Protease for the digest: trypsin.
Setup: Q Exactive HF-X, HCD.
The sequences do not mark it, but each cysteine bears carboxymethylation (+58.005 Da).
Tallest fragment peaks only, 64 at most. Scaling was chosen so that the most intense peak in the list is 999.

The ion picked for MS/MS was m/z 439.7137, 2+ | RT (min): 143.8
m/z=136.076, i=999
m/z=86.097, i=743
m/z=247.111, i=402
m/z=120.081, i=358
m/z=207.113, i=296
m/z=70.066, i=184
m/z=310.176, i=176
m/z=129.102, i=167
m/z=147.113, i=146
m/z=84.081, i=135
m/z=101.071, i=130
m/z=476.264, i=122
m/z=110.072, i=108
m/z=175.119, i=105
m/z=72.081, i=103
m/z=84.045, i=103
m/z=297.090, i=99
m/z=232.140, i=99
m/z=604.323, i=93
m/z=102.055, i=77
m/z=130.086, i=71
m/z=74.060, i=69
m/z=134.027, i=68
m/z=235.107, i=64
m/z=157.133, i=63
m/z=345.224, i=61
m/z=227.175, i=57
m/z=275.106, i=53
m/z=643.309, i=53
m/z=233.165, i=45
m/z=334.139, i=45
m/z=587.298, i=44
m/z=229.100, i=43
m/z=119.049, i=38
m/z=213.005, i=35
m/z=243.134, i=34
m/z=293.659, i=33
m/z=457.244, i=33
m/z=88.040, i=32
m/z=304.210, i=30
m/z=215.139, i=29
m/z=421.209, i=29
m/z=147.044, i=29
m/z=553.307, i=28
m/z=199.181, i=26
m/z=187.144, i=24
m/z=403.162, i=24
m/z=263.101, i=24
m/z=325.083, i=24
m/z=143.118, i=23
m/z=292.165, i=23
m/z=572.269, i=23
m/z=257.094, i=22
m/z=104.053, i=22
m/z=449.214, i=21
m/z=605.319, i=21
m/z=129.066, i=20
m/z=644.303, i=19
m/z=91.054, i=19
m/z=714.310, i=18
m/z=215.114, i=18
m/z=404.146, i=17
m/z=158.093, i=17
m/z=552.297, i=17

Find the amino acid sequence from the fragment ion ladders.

The 2+ precursor at m/z 439.7137 corresponds to a neutral mass of 877.413 Da.

y ions, from the C-terminus, starting at water plus a proton (19.018):
y1 175.119: +156.101 = R
y2 232.140: +57.021 = G
y3 345.224: +113.084 = L/I
y4 476.264: +131.040 = M
y5 604.323: +128.059 = Q
Mass difference, last y ion to MH+: 274.10 = maybe C(+58.01) + L/I; order not shown

From the N-terminus, the b series, with one proton (1.007) as its origin:
b2 275.106: +274.099 = maybe C(+58.01) + L/I, or H + H; order not shown
b3 403.162: +128.056 = Q

So far the sequence reads <274.099>QMLGR, with masses in place of the unread parts. L stands for leucine or isoleucine, which have the same mass.

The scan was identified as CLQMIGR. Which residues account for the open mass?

C(+58.01)L weighs 274.099, for the gap of 274.099.
Total: 877.415 Da calculated, 877.413 Da from the precursor.

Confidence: high, 98%
Identified fragments:
y1	175.119
y2	232.140
y3	345.224
y4	476.264
y5	604.323
b2	275.106
b3	403.162
y1-NH3	158.093
y2-NH3	215.114
y5-NH3	587.298
b2-H2O	257.094
a1	134.027
a2	247.111
Imm-Q-NH3	84.045
Imm-L/I	86.097
Imm-Q	101.071
Imm-M	104.053